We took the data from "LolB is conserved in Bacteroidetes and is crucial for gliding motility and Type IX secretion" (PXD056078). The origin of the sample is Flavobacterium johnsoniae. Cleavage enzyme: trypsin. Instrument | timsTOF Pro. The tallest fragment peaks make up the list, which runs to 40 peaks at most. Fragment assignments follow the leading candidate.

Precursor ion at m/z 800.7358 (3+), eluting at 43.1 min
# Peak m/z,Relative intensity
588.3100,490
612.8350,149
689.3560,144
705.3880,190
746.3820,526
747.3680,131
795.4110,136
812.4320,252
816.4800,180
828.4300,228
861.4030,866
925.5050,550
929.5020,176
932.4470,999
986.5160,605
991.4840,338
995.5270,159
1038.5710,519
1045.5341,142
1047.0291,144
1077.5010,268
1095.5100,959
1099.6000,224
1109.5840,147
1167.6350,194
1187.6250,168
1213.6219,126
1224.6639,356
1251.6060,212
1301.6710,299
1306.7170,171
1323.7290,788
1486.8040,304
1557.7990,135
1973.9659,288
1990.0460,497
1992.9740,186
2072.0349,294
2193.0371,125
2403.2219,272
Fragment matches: y5 at 588.3100; y6 at 689.3560; y7 at 746.3820; y8 at 861.4030; y9 at 932.4470; y10 at 1095.5100; y12 at 1251.6060; y21 at 2072.0349; b9 at 812.4320; b10 at 925.5050; y10-H2O at 1077.5010; b9-NH3 at 795.4110
Candidate: NTLVNGGGVILE[Dehydrated]GVYADGTPNTTR, probability 30%
Precursor neutral mass: 2399.186 Da